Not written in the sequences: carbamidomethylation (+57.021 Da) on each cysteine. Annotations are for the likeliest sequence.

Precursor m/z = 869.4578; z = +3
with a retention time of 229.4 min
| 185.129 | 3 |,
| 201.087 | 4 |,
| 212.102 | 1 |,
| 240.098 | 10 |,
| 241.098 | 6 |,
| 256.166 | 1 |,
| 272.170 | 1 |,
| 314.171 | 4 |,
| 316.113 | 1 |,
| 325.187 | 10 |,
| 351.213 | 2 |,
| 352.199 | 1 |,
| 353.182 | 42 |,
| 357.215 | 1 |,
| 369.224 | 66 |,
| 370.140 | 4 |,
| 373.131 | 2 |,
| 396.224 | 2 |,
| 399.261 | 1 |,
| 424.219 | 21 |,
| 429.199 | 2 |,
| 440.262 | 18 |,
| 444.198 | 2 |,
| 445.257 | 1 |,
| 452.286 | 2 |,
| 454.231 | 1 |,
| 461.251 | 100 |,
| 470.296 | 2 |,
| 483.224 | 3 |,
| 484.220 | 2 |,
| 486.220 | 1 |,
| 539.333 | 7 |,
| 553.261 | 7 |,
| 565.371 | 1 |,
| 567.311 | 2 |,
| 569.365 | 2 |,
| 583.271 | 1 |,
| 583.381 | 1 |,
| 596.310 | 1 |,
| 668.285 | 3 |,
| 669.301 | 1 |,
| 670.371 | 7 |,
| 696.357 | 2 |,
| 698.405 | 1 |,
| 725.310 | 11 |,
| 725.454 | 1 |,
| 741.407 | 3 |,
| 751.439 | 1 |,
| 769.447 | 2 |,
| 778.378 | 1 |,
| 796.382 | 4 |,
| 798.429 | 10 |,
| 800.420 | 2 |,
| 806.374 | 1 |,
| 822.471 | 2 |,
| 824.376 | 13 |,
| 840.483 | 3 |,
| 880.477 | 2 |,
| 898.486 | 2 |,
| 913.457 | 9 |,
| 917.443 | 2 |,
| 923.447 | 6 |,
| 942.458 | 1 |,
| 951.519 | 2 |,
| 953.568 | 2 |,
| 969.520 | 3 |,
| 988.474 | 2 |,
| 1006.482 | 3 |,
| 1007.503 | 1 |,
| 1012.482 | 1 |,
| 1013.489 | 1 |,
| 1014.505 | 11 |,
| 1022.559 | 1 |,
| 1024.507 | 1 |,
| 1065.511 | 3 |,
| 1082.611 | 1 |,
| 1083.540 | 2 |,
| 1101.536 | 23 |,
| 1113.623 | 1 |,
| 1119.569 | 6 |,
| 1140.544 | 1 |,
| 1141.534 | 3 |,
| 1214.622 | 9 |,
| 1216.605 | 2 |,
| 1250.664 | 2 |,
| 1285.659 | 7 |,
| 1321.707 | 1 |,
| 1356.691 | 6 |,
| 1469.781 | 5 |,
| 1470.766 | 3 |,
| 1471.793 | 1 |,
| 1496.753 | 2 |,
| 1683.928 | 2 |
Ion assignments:
272.17 y2+ +PR
369.22 y3+ +P
440.26 y4+ +A
539.33 y5+ +V
670.37 y6+ +M
741.41 y7+ +A
798.43 y8+ +G
913.46 y9+ +D
1014.51 y10+ +T
1101.54 y11+ +S
1214.62 y12+ +I
1285.66 y13+ +A
1356.69 y14+ +A
1469.78 y15+ +L
240.10 b2+ +(-17.03)-QQ
353.18 b3+ +L
424.22 b4+ +A
553.26 b5+ +E
668.29 b6+ +D
725.31 b7+ +G
824.38 b8+ +V
923.45 b9+ +V
1250.66 b12+ +TIL
1321.71 b13+ +A
351.21 y3-H2O+
352.20 y3-NH3+
806.37 b8-H2O+
1006.48 b10-H2O+
1119.57 b11-H2O+
212.10 a2+
325.19 a3+
396.22 a4+
796.38 a8+
185.13 internal LA
201.09 internal AE
256.17 internal GVV
314.17 internal LAE
316.11 internal AED
357.22 internal GVVT
399.26 internal TILA
429.20 internal LAED
Best candidate: (-17.03)-QQLAEDGVVTILAAISTDGAMVAPPR (99%)
PTMs: cyclisation to pyroglutamate on the N-terminus | Chemical formula: C113H188N30O38S | Error: +3.6 ppm

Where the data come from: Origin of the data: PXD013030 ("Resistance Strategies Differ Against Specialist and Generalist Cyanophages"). The sample: organism: Synechococcus; treatment: cyanophage infection. Protease: trypsin. Peptides were fragmented with HCD and the spectra were recorded on Q Exactive.